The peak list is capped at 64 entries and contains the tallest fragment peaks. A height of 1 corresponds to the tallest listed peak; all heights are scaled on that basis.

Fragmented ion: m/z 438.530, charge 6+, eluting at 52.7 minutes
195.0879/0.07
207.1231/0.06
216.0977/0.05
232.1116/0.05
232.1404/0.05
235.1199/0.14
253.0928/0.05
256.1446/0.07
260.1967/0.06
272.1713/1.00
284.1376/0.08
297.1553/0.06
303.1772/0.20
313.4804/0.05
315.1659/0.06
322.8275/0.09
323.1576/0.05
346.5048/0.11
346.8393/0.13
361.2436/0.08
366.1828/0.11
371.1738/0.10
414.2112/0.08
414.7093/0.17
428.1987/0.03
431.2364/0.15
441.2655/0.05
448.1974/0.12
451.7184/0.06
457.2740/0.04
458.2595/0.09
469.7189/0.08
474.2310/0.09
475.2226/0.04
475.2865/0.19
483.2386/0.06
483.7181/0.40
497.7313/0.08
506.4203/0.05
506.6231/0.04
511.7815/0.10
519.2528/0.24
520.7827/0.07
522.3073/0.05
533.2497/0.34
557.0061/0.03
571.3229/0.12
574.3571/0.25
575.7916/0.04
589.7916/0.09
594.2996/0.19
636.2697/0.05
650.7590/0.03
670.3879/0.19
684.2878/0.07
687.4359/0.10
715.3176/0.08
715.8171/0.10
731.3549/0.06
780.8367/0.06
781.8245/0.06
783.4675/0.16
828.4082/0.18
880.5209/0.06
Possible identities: {"VSC(+57.02)GHGGKPWMSDFDHPHYQAGR": "90%"}
Mods: carbamidomethylation on C3
Molecular formula: C114H160N36O33S2
Theoretical neutral mass: 2625.1390 Da
Bonds covered: 10 of 22
From protein: Peptidase M20 dimerisation domain-containing protein (NEMVEDRAFT_v1g183701, A7RZC0)
Residues: 378-400
Taxon: Nematostella vectensis
Order not fixed by the main ion series: V1-W10, D13-D15, G22-R23
Annotated peaks:
232.1404,y2
303.1772,y3
366.1828,y6++
414.2112,y4-NH3
414.7093,y7++
431.2364,y4
448.1974,y11+++
483.2386,y8++
594.2996,y5
715.3176,y12++
715.8171,y12++ 13C
731.3549,y6
780.8367,y13++
828.4082,y7

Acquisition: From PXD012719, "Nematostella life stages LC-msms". The origin of the sample is Nematostella vectensis. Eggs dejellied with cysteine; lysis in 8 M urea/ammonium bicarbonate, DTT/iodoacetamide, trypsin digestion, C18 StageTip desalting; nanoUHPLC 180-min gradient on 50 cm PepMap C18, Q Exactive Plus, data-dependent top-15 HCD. Protease for the digest: trypsin. Fragmentation was done with HCD.